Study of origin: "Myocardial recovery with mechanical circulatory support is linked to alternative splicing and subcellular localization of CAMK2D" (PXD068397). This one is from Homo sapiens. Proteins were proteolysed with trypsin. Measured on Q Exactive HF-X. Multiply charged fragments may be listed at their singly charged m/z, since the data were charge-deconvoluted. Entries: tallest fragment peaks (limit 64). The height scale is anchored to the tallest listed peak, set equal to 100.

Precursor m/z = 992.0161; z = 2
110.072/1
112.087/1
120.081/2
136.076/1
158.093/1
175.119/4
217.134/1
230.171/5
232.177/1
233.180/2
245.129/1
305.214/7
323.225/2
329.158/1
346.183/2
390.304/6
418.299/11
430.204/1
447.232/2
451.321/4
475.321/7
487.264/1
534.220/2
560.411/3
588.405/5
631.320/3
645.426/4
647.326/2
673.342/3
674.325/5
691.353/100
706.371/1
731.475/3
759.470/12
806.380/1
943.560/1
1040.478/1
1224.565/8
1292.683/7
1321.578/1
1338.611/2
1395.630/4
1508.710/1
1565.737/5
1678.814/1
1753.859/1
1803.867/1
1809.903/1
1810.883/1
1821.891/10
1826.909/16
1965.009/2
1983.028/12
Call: [+304.2071]-LGLGNPSFSDPFTGGGR
Assignment confidence: very strong, 99%
Other contenders: nothing close
Modifications: a TMTpro tag on the N-terminus
Chemical formula: C82[13C]7H136N22[15N]2O27
Intensity explained: 80%
Species: Homo sapiens
Measured neutral mass: 1982.018 Da
Peptide ends: one end was not made by the enzyme
Peaks accounted for:
  112.087 imm. R-NH3
  120.081 imm. F
  158.093 y1-NH3
  175.119 y1
  217.134 PF-CO internal
  245.129 PF internal
  305.214 tag ion
  329.158 y4-NH3
  346.183 y4
  390.304 a1
  418.299 b1
  430.204 y5-NH3
  447.232 y5
  475.321 b2
  534.220 PSFSD internal
  560.411 a3
  588.405 b3
  645.426 b4
  673.342 y7-H2O
  674.325 y7-NH3
  691.353 y7
  731.475 a5
  759.470 b5
  806.380 y8
  943.560 b7
  1040.478 y10
  1224.565 y12
  1292.683 b10
  1321.578 y13-NH3
  1338.611 y13
  1395.630 y14
  1508.710 y15
  1565.737 y16
  1983.028 prec